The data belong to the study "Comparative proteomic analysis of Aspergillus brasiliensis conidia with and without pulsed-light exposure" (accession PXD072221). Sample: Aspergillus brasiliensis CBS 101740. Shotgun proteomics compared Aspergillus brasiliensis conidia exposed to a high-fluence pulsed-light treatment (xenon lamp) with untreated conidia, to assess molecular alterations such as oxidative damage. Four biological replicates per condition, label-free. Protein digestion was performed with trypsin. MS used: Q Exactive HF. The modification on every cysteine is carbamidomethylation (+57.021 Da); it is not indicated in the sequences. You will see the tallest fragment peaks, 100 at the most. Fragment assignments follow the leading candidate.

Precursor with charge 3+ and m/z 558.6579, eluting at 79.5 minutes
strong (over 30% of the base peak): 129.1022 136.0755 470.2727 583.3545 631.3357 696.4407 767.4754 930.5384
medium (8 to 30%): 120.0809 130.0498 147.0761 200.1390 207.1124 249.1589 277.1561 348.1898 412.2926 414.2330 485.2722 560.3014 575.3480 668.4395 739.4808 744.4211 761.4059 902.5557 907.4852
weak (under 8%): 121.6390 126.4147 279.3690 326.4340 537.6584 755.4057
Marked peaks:
* 147.0761 = y1+ +Q
* 560.3014 = y5+
* 631.3357 = y6+ +A
* 744.4211 = y7+ +I
* 907.4852 = y8+ +Y
* 470.2727 = b4+
* 583.3545 = b5+ +L
* 696.4407 = b6+ +I
* 767.4754 = b7+ +A
* 930.5384 = b8+ +Y
* 130.0498 = y1-NH3+
* 120.0809 = b2-NH3++
* 668.4395 = a6+
* 739.4808 = a7+
* 200.1390 = AK internal
* 249.1589 = YI-CO internal
* 277.1561 = YI internal
* 348.1898 = IAY internal
* 412.2926 = IAKV internal
* 414.2330 = AKVD internal
* 136.0755 = Y immonium
Proposed peptide: RVVDLIAYIAKVDAQ - firm
PTMs: none | Formula: C76H128N20O22 | Error: +0.4 ppm | Backbone bonds with an ion: 8 of 14 | Protein: Glyceraldehyde-3-phosphate dehydrogenase (ASPBRDRAFT_196232, A0A1L9UKG1) | Protein positions: 322-336 | Measured neutral mass: 1672.952 Da | Residues whose order the peaks leave open: R1-D4, K11-A14